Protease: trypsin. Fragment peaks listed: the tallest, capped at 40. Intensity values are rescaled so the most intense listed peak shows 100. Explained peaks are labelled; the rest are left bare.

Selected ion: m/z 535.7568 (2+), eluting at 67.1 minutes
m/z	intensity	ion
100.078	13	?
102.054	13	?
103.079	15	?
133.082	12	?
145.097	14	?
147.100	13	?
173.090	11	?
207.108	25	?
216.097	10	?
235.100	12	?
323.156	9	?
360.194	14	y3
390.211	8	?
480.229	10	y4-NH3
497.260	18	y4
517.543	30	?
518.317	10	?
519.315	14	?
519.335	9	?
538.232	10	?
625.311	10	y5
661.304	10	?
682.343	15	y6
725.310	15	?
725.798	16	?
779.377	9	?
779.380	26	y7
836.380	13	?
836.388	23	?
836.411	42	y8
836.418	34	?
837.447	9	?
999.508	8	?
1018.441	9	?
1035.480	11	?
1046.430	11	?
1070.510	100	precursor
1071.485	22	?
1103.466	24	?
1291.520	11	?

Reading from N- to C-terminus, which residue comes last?
Arginine, written R.

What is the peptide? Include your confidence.
AYGPGQHGQR
Confidence: near certain

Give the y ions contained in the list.
y3, y4, y5, y6, y7 and y8.

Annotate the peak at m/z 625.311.
The peak at m/z 625.311 comes from y5, that is, the last 5 residues (QHGQR), charge 1+.

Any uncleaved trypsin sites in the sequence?
The peptide contains none.